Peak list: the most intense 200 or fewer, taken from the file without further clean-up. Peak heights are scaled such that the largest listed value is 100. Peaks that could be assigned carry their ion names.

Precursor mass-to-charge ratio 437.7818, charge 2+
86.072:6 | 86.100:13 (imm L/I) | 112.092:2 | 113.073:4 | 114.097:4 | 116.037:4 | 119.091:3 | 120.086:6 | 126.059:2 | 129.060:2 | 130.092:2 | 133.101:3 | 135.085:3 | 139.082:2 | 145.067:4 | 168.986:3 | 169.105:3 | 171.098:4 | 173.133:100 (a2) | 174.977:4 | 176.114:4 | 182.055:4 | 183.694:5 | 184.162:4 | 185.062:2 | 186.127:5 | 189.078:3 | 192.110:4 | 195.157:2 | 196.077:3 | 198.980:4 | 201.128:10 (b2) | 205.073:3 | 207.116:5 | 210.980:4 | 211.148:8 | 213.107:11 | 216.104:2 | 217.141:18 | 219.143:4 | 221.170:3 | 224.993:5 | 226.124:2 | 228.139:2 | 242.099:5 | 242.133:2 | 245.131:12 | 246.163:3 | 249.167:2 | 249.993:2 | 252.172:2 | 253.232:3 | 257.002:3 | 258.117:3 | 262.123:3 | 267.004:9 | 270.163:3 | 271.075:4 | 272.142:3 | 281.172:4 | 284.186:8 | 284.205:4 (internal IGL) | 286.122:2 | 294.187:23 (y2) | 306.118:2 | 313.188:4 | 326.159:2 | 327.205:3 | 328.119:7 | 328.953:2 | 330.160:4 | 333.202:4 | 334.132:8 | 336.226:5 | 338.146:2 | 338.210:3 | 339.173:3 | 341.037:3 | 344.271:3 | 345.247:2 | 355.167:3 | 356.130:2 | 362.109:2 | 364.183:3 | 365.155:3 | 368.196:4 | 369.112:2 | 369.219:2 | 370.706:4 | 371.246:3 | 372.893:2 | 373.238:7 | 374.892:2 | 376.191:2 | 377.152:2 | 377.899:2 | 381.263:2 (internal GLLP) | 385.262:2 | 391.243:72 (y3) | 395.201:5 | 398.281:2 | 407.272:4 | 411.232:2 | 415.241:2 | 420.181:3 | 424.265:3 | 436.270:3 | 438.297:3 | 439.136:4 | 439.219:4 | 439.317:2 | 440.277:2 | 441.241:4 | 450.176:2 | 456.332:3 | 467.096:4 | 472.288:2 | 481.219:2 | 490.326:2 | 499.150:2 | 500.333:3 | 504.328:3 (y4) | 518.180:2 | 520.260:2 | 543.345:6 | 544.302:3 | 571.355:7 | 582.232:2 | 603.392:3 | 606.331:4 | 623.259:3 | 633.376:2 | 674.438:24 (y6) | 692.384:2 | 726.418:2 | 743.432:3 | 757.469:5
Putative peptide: SIGLLPFK
Est. probability: 98%
Formula: C43H71N9O10
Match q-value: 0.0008
Precursor neutral mass: 873.549 Da
Stretches of unproven order: S1-I2, G3-L4, F7-K8

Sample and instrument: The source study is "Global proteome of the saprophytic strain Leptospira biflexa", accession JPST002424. Conditions of this sample: organism: Leptospira biflexa; strain: serovar Patoc strain Patoc 1 (Paris); fraction: gel section 9. The proteins had been digested by trypsin. Analysis was carried out on Q Exactive.